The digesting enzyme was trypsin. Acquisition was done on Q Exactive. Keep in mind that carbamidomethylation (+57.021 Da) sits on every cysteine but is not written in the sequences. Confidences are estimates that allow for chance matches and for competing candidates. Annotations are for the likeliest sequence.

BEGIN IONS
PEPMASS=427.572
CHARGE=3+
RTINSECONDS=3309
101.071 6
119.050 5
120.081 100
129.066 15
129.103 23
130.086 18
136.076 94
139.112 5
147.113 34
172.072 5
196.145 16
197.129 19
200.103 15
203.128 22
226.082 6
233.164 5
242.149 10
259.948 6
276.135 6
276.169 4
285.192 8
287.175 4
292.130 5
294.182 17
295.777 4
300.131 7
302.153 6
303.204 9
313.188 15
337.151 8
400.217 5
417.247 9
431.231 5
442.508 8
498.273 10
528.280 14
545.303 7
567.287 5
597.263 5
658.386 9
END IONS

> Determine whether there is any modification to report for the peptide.
Modifications to report: none.

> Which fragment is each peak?
147.113  y1 +K
303.204  y3 +GV
417.247  y4 +N
545.303  y5 +Q
658.386  y6 +L
129.066  b2 +AG
200.103  b3 +A
313.188  b4 +L
129.103  y1-H2O
130.086  y1-NH3
285.192  y3-H2O
400.217  y4-NH3
528.280  y5-NH3
101.071  a2
172.072  internal NG
242.149  internal LQ
300.131  internal QNG
120.081  Imm-F
136.076  Imm-Y

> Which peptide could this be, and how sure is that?
1. AGALFYLQNGVK [0.99]

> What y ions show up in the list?
y1, y3, y4, y5 and y6.